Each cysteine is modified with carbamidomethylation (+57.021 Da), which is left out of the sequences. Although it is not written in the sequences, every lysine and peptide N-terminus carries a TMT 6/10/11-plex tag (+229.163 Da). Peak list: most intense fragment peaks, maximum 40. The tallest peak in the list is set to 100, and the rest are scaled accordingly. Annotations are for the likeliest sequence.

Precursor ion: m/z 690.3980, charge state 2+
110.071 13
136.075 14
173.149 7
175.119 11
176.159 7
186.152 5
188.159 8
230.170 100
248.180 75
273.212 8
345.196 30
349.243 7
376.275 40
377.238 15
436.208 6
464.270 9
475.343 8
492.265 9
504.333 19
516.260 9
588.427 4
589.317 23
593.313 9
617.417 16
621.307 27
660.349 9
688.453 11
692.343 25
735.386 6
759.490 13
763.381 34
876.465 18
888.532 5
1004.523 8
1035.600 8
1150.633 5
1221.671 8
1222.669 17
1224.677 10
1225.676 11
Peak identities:
y1 376.275
y2 504.333
y3 617.417
y4 688.453
y5 759.490
y6 888.532
y7 1035.600
b1 345.196
b2 492.265
b3 621.307
b4 692.343
b5 763.381
b6 876.465
b7 1004.523
a2 464.270
a3 593.313
a5 735.386
whole tag 230.170
Likeliest peptide: DFEAALQK
Reliability: 0.99
Other contenders: none
Mods: only the fixed ones | Theoretical neutral mass: 1378.7862 Da | Explained intensity: 58% | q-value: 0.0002 | Protein match: ATPase family AAA domain-containing protein 2 (Atad2, Q8CDM1) | Residues: 333-340 | Protein's organism: Mus musculus | Observed mass: 1378.781 Da

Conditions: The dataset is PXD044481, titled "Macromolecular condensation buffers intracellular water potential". This sample is of Mus musculus origin. Protease for the digest: trypsin. Instrument: Q Exactive; fragmentation: HCD.